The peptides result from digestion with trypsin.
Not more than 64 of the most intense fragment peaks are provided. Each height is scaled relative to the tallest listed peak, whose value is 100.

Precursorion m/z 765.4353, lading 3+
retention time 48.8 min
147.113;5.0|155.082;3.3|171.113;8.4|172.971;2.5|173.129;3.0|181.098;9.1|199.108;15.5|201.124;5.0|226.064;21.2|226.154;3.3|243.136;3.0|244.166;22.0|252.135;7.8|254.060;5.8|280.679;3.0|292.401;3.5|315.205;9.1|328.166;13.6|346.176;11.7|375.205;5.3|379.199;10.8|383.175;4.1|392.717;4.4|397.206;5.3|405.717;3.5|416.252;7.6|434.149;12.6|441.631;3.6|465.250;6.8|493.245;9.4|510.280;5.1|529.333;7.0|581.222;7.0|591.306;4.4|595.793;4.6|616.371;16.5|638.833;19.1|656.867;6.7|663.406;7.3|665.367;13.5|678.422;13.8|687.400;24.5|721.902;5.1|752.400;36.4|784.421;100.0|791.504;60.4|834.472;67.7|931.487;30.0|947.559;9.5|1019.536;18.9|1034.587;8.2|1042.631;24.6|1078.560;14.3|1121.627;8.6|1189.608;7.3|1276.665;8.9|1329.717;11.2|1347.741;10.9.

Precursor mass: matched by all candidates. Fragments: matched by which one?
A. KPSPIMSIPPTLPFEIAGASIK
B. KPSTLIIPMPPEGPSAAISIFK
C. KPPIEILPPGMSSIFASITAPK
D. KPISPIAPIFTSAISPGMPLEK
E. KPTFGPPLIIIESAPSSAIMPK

KPPIEILPPGMSSIFASITAPK, candidate C. Ion matches (b and y): 2 for A, 3 for B, 17 for C, 2 for D and 4 for E.

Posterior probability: 0.99
Marked peaks:
147.113  y(1)
155.082  internal PG
173.129  internal SI-CO
201.124  internal SI
226.154  b(2)
243.136  internal IE
244.166  y(2)
252.135  internal PPG
315.205  y(3)
383.175  internal PPGM
416.252  y(4)
529.333  y(5)
616.371  y(6)
663.406  internal PPIEIL
665.367  b(13)-H2O++
678.422  b(6)
687.400  y(7)
721.902  b(14)-H2O++
752.400  y(15)++
791.504  b(7)
834.472  y(8)
947.559  y(9)
1034.587  y(10)
1042.631  b(10)
1121.627  y(11)
1329.717  b(13)-H2O
1347.741  b(13)